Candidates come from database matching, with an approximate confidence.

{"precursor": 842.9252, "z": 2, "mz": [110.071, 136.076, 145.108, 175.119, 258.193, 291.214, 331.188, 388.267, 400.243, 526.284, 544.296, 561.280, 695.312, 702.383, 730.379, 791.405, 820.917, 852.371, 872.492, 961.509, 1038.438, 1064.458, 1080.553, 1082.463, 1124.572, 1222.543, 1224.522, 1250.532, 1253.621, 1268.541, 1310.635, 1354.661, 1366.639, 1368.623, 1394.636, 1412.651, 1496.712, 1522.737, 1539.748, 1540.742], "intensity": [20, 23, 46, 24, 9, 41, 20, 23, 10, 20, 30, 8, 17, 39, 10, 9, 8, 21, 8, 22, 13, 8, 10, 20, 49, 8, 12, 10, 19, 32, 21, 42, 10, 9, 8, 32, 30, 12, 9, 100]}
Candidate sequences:
1) (+144.10)-WTEYGLTFTEK(+144.10) with a sodium ion in place of a proton (+21.982 Da) (unlocalised) (90%)
Taxon: Mus musculus; Observed mass: 1683.836 Da
Ions assigned:
y8 1124.57
intact tag 145.11
y10 1354.66
y1 291.21
immonium Y 136.08
y7 961.51
b1 331.19
y9 1253.62
a10 1366.64
y5 791.41
b3 561.28
b10 1394.64

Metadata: The origin of the sample is Mus musculus. Sample details: material: sperm; itraq mix: Cmtm4 knockout and wild type. Proteins were subjected to digestion with trypsin. These spectra were measured on Q Exactive.